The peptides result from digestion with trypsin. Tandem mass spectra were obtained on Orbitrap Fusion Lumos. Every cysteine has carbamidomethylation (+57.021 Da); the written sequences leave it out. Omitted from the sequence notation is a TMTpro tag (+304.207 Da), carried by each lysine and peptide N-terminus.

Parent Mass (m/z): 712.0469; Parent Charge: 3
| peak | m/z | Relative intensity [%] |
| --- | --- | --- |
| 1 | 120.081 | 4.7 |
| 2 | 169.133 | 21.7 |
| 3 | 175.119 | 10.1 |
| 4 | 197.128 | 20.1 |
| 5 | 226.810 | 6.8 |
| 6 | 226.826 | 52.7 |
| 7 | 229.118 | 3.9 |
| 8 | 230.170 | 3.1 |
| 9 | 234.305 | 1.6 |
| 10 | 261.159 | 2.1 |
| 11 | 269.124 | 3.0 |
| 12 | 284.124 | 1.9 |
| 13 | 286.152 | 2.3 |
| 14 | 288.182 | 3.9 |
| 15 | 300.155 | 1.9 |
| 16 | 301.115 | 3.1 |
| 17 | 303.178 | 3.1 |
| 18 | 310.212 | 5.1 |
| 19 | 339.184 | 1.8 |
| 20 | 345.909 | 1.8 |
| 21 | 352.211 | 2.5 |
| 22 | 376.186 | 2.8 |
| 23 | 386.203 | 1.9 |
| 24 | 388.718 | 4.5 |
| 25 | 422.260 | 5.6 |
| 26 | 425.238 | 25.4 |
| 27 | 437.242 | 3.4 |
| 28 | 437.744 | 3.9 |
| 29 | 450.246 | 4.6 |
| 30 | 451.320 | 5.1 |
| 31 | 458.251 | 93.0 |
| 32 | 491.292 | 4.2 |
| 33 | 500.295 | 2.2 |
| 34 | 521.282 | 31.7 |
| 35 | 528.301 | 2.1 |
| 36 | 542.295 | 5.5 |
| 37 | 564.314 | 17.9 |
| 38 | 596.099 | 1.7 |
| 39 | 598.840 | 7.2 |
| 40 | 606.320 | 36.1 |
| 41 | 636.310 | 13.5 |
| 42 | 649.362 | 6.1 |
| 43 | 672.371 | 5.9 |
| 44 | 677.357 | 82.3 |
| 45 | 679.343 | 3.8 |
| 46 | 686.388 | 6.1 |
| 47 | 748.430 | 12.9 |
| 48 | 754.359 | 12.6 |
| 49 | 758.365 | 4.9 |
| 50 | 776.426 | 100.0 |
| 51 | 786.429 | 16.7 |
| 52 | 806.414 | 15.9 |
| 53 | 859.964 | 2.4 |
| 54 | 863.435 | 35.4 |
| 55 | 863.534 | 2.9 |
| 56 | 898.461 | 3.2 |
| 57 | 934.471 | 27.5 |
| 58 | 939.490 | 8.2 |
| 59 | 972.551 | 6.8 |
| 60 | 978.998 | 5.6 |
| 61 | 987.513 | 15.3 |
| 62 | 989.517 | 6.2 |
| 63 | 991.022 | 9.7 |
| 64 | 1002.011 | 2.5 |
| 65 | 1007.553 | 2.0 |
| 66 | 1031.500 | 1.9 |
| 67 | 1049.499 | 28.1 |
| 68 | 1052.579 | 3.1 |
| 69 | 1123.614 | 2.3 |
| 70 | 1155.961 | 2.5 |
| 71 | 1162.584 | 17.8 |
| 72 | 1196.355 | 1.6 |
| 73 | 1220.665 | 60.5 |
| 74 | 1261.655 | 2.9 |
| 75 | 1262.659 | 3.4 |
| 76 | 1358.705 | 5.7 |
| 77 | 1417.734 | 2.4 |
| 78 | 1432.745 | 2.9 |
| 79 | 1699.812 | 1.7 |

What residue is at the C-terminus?
R (arginine).

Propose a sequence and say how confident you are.
WDAVPVLDAGGLDAFQR, 99%

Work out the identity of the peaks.
776.426 b4+, 677.357 b3+, 606.320 b2+, 863.435 y8+, 521.282 y4+, 1049.499 y10+, 934.471 y9+, 425.238 int PVLD, 169.133 int VP-CO, 197.128 int VP, 1162.584 y11+, 806.414 y7+, 636.310 y5+, 748.430 a4+, 175.119 y1+, 972.551 b6+, 649.362 a3+, 1358.705 y13+, 310.212 int PVL, 120.081 immonium F, 450.246 y3+, 491.292 b1+, 229.118 int LD, 1262.659 y12+ 13C, 301.115 int DAGG, 303.178 y2+, 1261.655 y12+, 286.152 y2-NH3+, 300.155 int LDA

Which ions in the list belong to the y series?
y1, y2, y3, y4, y5, y7, y8, y9, y10, y11, y12 and y13.

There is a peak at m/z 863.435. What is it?
The identity of the m/z 863.435 peak is y8+: the last 8 residues (GGLDAFQR), charge 1+.

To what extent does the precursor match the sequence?
Theoretical m/z 712.0466; mass error +0.4 ppm.

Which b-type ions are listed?
b1, b2, b3, b4 and b6.